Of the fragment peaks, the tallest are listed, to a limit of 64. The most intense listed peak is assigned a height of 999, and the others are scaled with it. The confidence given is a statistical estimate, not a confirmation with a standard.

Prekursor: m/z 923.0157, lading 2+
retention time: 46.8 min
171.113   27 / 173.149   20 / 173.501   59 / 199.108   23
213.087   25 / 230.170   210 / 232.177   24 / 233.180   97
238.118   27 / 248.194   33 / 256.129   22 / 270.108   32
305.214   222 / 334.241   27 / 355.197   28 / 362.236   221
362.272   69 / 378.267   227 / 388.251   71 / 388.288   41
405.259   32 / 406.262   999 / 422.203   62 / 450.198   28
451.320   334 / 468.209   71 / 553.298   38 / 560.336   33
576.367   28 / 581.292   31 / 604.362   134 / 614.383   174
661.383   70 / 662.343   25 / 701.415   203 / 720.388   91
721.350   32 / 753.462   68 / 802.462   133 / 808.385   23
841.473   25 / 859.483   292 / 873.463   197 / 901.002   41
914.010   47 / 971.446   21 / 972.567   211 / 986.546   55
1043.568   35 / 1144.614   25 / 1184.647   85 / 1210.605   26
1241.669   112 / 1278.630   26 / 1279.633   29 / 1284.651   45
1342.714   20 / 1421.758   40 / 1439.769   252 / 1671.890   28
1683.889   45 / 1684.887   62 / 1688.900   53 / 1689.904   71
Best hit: (tmtpro)-TPTGPDLGTSYK(tmtpro)
ID confidence: 99%
Mods: a TMTpro tag on the N-terminus and a TMTpro tag on K12
Molecular formula: C70[13C]14H135N15[15N]4O26
Precursor error: -0.4 ppm
Backbone bonds with an ion: 10 of 11
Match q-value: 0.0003
Observed mass: 1844.017 Da
Order taken from the database: P5-D6
What each peak is: {"451.32": "y(1)", "614.38": "y(2)", "701.42": "y(3)", "802.46": "y(4)", "859.48": "y(5)", "972.57": "y(6)", "1184.65": "y(8)", "1241.67": "y(9)", "1342.71": "y(10)", "1439.77": "y(11)", "720.39": "y(11)^2+", "406.26": "b(1)", "604.36": "b(3)", "661.38": "b(4)", "873.46": "b(6)", "986.55": "b(7)", "1043.57": "b(8)", "1144.61": "b(9)", "841.47": "y(5)-H2O", "1421.76": "y(11)-H2O", "378.27": "a(1)", "576.37": "a(3)", "914.01": "prec-H2O^2+", "171.11": "internal-LG", "199.11": "internal-PT", "213.09": "internal-PD", "238.12": "internal-PTG-H2O", "256.13": "internal-PTG", "270.11": "internal-GPD", "468.21": "internal-PTGPD", "581.29": "internal-PTGPDL", "305.21": "whole tag"}

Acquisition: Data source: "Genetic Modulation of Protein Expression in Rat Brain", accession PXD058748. Species of origin: Rattus norvegicus. Sample conditions: material: whole brain. Protease: trypsin. Instrument = Orbitrap Fusion; fragmentation = HCD.